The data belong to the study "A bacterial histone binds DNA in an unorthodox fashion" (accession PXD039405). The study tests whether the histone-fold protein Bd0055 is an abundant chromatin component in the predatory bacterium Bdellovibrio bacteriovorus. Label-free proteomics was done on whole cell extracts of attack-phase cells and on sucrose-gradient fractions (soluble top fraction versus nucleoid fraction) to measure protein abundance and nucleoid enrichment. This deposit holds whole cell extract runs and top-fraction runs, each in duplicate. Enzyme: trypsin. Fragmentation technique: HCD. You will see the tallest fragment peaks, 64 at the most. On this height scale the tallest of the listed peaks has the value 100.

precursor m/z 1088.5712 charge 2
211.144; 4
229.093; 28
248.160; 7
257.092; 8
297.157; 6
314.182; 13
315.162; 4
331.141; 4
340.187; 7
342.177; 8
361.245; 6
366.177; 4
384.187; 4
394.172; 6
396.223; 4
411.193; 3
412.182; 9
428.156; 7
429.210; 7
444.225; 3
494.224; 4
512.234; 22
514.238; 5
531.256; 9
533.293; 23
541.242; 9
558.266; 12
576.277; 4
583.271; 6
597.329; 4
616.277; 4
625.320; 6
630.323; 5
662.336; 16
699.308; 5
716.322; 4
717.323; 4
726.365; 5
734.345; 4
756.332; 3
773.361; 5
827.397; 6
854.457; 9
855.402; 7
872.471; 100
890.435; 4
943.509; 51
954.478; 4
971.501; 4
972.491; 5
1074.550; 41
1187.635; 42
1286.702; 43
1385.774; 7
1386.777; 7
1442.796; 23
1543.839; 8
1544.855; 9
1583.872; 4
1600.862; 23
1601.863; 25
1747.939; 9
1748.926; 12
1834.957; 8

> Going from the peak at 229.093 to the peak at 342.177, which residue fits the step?
The gap equals 113.084 and corresponds to leucine or isoleucine (L/I), which has a residue mass of 113.084.

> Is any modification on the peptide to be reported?
None.

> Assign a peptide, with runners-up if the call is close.
GGNLSFGTGVVIMAPLEGDITK (secure, 99%)

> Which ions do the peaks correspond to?
211.144	internal-PL
229.093	b3
248.160	y2
314.182	a4
340.187	internal-PLE
342.177	b4
361.245	y3
412.182	b5-NH3
429.210	b5
512.234	internal-PLEGD
533.293	y5
558.266	b6-H2O
576.277	b6
616.277	b7-NH3
625.320	internal-PLEGDI
662.336	y6
717.323	b8-NH3
734.345	b8
773.361	b9-H2O
854.457	y8-H2O
872.471	y8
890.435	b10
943.509	y9
971.501	b11-H2O
1074.550	y10
1187.635	y11
1286.702	y12
1385.774	y13
1386.777	y13 M+1
1442.796	y14
1543.839	y15
1544.855	y15 M+1
1600.862	y16
1601.863	y16 M+1
1747.939	y17
1834.957	y18